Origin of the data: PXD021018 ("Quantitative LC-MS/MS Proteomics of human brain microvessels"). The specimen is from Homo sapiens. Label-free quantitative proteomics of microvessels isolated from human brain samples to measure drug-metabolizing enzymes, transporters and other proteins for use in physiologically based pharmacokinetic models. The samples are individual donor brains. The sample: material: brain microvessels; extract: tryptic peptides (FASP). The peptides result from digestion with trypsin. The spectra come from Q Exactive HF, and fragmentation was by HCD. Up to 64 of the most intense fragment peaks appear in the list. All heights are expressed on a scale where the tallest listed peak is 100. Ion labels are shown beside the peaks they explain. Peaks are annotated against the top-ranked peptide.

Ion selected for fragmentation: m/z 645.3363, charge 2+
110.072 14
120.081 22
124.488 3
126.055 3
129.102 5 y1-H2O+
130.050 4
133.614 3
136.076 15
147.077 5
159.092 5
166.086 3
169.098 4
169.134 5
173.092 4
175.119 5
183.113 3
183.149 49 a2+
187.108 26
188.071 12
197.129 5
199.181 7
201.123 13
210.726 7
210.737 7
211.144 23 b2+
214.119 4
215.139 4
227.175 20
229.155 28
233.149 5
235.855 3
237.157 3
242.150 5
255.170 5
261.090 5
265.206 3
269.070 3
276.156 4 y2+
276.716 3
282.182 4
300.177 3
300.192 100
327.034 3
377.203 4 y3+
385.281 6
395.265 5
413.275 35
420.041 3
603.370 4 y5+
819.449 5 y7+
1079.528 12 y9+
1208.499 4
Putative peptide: PLMESELLTEK
Match probability: 75%
Alternatives: anything else, probability 25%
Measured neutral mass: 1288.658 Da